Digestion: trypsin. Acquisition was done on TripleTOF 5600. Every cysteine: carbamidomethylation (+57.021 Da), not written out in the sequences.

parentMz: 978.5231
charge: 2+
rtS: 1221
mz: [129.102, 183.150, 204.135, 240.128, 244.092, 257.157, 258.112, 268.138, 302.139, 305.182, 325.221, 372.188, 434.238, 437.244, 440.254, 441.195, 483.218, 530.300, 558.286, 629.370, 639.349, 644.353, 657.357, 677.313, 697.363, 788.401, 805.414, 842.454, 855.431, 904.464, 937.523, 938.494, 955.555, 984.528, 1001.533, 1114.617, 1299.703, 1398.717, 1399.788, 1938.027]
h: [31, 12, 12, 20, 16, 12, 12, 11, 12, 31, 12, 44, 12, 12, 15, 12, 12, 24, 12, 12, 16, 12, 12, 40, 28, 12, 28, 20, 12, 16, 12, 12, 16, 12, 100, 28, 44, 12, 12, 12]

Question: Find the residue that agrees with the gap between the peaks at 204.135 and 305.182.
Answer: Taking the difference yields 101.047, in agreement with threonine (T), residue mass 101.048.

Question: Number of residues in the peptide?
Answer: It has 18 residues.

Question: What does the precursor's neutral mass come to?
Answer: The m/z less the proton mass (1.00728), all multiplied by 2, is 1955.032 Da.

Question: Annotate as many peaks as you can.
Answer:
m/z 129.102: y1-H2O
m/z 204.135: y2
m/z 244.092: internal QD
m/z 257.157: b2
m/z 305.182: y3
m/z 325.221: internal PVK
m/z 372.188: b3
m/z 440.254: internal PVKD
m/z 558.286: b5
m/z 639.349: b6-H2O
m/z 657.357: b6
m/z 677.313: y6
m/z 697.363: b7-NH3
m/z 805.414: y7
m/z 904.464: y8
m/z 937.523: b9-H2O
m/z 938.494: b9-NH3
m/z 1001.533: y9
m/z 1114.617: y10
m/z 1299.703: y12

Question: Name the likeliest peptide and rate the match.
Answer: KQDSVVGQIPVKDQETGK (firm, 99%)

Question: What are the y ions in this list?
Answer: y2, y3, y6, y7, y8, y9, y10 and y12.

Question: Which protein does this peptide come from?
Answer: Semen coagulum protein (SVP200, A0A7M1IL81), residues 675 to 692 (not unique: other genes encoding it, 1).

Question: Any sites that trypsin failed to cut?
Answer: The peptide has 2, after K1 and K12.

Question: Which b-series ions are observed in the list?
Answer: b2, b3, b5 and b6.